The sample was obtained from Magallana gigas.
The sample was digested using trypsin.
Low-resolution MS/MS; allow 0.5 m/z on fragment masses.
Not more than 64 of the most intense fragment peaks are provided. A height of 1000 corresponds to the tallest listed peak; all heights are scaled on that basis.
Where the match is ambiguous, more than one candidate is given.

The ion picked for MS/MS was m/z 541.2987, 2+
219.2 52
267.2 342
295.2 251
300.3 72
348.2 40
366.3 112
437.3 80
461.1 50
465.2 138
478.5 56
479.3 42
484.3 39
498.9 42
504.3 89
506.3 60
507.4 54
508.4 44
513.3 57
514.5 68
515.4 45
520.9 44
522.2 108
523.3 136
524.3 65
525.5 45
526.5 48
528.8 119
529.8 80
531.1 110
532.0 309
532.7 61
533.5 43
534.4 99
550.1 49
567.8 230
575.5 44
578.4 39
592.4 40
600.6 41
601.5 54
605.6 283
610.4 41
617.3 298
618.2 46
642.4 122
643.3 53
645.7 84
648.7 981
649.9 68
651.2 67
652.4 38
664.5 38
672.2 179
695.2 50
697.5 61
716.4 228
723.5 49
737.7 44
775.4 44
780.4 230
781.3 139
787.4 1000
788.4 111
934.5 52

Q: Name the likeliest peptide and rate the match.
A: FFAVLEVEK (99%)

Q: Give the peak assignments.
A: 504.3 is y4, 617.3 is y5, 716.4 is y6, 787.4 is y7, 934.5 is y8, 295.2 is b2, 366.3 is b3, 465.2 is b4, 578.4 is b5, 348.2 is b3-H2O, 267.2 is a2, 532.0 is precursor-H2O^2+, 618.2 is y5 isotope, 788.4 is y7 isotope

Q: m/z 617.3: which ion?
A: At m/z 617.3: y5, corresponding to the last 5 residues (LEVEK), charge 1+.

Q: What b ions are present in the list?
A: b2, b3, b4 and b5.

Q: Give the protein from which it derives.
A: Phosphofurin acidic cluster sorting protein 2 (A0A8W8IEZ0), residues 20 to 28 (shared; other genes: 1).

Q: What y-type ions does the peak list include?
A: y4, y5, y6, y7 and y8.